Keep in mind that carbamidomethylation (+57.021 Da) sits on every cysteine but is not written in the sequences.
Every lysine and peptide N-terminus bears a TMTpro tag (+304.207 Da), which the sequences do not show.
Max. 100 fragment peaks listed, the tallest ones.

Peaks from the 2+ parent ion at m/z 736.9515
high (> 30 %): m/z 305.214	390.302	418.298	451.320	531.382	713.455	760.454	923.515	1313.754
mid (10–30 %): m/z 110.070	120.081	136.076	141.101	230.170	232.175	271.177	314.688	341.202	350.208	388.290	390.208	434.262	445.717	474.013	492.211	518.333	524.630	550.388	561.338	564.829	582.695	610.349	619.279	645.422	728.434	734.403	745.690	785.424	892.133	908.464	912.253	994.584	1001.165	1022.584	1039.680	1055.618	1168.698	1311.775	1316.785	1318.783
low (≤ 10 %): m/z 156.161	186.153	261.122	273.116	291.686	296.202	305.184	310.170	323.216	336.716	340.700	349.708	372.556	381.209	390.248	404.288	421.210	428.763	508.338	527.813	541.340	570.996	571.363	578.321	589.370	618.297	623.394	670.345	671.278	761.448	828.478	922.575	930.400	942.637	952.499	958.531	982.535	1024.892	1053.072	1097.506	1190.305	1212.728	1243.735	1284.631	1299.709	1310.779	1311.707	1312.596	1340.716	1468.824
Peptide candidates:
1. LINDYVK: 0.99
Elemental formula: C56[13C]14H115N11[15N]4O18; Theoretical neutral mass: 1471.8896 Da; Bond coverage: 6 of 6; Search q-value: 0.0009; Source protein: Alpha-1-antichymotrypsin (SERPINA3, P01011); Order taken from the database: none
Fragment annotation: 451.32 [y1] | 550.39 [y2] | 713.46 [y3] | 828.48 [y4] | 418.30 [b1] | 531.38 [b2] | 645.42 [b3] | 760.45 [b4] | 923.52 [b5] | 1022.58 [b6] | 390.30 [a1] | 994.58 [a6] | 728.43 [precursor-17^2] | 492.21 [int(NDYV)] | 136.08 [Imm-Y] | 305.21 [tag ion]

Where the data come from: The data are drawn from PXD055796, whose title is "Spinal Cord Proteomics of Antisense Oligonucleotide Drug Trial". This one is from Homo sapiens. Conditions of this sample: run type: fraction series; material: spinal cord tissue; extract: high-pH reversed-phase peptide fraction; fraction: 06. Digestion of the proteins employed trypsin. These are HCD spectra acquired on Orbitrap Astral.